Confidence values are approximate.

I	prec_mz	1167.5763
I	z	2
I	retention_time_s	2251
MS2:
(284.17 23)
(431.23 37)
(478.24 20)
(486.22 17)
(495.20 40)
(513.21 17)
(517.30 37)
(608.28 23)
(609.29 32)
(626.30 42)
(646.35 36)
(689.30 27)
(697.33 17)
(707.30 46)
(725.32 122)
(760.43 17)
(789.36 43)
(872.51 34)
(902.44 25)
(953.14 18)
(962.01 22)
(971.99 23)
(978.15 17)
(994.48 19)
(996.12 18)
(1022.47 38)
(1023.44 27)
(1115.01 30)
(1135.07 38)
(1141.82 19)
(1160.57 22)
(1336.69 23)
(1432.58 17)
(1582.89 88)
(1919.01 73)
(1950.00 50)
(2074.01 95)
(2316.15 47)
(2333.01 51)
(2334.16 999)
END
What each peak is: y4 at 517.30, y5 at 646.35, y7 at 872.51, y18 at 2074.01, b6 at 725.32, b9 at 1022.47, b4-18 at 431.23, b6-18 at 707.30, prec at 2334.16
Best match: IFSTM[+15.9949]EPEAPDLDLIEIEQK
ID confidence: fairly confident, 90%
Modified residues: oxidation on M5 | Calculated mass: 2333.1348 Da | Precursor error: +1.4 ppm | Matched intensity: 60% | Bond coverage: 6 of 19 | Species: Mus musculus | Observed mass: 2333.138 Da | Order not fixed by the main ion series: I1-F2, S3-E6, P7-A9, P10-D13, I17-K20

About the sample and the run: Sample origin: Mus musculus. Sample conditions: material: bone marrow myeloma cells; treatment: immunoprecipitation with anti-YBX1 antibody; extract: YBX1 immunoprecipitate, in-gel trypsin digest. The proteins had been digested by trypsin. Fragmentation was carried out by CID, with Q Exactive HF as the instrument.